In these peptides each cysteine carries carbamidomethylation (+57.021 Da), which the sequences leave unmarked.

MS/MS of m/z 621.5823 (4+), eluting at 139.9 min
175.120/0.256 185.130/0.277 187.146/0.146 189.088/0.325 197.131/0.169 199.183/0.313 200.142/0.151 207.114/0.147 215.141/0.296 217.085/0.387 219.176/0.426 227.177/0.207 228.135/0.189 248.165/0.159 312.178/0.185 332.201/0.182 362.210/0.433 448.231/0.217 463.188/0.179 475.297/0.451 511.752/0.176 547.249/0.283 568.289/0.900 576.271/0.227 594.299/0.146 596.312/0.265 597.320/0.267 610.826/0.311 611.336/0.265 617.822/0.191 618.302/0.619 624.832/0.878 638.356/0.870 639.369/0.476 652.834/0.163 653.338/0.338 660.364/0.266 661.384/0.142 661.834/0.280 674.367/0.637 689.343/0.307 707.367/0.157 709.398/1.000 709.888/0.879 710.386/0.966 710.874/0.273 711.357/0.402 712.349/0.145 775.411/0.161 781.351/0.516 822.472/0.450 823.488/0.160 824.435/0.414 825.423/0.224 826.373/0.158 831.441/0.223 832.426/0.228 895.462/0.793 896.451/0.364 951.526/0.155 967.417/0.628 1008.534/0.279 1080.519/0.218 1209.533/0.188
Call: SEYTLLLNNLENAIALDFHHR, probability 99%
Modified residues: none
Calculated monoisotopic mass: 2482.2605 Da
Precursor error: +15.9 ppm
Intensity explained: 25%
Bond coverage: 12 of 20
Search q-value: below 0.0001
Source protein: Low-density lipoprotein receptor-related protein 4 (LRP4, O75096)
Location: 458-478
Protein's organism: Homo sapiens
Order not shown by the fragments: S1-E2, Y3-L6, N9-L10, N12-A13, L16-D17, F18-H19
Explained peaks: 175.12 [y1], 189.09 [a2], 217.09 [b2], 312.18 [y2], 448.23 [y7(2+)], 463.19 [b4-H2O], 576.27 [b5-H2O], 596.31 [y4], 597.32 [y10(2+)], 652.83 [y11-H2O(2+)], 653.34 [y11-NH3(2+)], 661.83 [y11(2+)], 689.34 [b6-H2O], 707.37 [b6], 775.41 [y13(2+)], 824.44 [y6], 832.43 [y14(2+)], 895.46 [y7], 1008.53 [y8]

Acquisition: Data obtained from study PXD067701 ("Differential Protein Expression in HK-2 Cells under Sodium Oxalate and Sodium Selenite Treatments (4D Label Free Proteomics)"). In terms of species, the sample is from Homo sapiens. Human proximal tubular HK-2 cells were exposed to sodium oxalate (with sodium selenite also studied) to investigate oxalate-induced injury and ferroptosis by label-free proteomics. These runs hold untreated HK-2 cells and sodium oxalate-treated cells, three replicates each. Urea lysis, FASP trypsin digestion; nanoLC (EASY nLC 1200, 30 cm C18, 150 min gradient) on Q Exactive HF-X, data-dependent acquisition, HCD top 60. Conditions of this sample: strain: HK-2; material: cells. For digestion, trypsin was used. The fragmentation method was HCD.